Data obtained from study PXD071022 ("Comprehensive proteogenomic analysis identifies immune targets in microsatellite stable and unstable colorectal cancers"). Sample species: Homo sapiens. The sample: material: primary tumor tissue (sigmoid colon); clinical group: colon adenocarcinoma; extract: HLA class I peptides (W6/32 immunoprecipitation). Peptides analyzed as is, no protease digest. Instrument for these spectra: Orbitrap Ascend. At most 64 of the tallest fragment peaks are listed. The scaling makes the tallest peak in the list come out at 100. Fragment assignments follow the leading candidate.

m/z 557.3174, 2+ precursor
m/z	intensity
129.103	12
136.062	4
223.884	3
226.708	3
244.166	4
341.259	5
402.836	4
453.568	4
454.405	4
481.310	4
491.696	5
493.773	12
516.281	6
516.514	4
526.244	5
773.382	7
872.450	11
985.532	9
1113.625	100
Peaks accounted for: 244.166 y2 +PK | 516.281 y5 +ANS | 773.382 y7 +EQ | 872.450 y8 +V | 985.532 y9 +L | 341.259 b3 +KLV | 129.103 y1-18 | 1113.625 precursor
Candidates, best first:
- KLVEQANSPK (confident, 99%)
Chemical formula: C48H84N14O16 | Monoisotopic mass: 1112.6190 Da | Precursor error: +1.1 ppm | Bonds covered: 5 of 9 | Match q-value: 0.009 | Protein match: Pre-mRNA-splicing factor SLU7 (SLU7, O95391) | Residues: 208-217 | Taxon: Homo sapiens | Measured neutral mass: 1112.620 Da | Order taken from the database: E4-Q5, A6-S8, P9-K10